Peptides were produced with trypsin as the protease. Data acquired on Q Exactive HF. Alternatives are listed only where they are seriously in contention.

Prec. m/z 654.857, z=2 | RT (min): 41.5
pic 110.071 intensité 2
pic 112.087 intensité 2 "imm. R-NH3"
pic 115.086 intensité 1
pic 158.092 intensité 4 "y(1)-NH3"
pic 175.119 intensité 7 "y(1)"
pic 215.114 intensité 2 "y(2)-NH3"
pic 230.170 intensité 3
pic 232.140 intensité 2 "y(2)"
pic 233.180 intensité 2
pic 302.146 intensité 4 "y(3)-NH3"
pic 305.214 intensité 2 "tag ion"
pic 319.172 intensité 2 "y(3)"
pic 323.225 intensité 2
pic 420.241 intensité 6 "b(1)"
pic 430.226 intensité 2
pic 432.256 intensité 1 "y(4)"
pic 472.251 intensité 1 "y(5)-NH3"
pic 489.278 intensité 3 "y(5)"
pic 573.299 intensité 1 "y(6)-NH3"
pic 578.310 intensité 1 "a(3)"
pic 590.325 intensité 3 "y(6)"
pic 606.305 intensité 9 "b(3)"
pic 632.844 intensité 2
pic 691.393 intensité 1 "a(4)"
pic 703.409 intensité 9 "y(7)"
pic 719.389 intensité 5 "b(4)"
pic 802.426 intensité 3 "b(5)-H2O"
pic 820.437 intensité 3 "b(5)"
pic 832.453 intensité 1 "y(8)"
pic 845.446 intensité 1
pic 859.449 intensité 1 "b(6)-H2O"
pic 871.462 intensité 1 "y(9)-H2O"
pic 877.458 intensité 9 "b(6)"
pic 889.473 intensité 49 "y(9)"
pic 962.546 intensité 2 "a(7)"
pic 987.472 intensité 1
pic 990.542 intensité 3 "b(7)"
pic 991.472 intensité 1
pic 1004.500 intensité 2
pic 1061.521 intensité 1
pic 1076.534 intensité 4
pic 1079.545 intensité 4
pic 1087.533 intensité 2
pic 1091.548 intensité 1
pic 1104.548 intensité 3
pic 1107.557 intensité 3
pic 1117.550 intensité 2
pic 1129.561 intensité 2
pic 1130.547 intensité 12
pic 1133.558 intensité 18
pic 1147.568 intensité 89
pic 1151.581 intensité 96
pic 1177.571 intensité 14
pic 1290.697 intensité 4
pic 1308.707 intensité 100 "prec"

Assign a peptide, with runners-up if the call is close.
1) [TMTpro]-DGEITGLSGR, 99%

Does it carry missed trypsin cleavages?
There are none.

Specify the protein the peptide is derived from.
Tripeptidyl-peptidase 2 (Tpp2, Q64560), residues 86 to 95.

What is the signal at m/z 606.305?
You are looking at b(3) at m/z 606.305, which corresponds to the first 3 residues (DGE), charge 1+.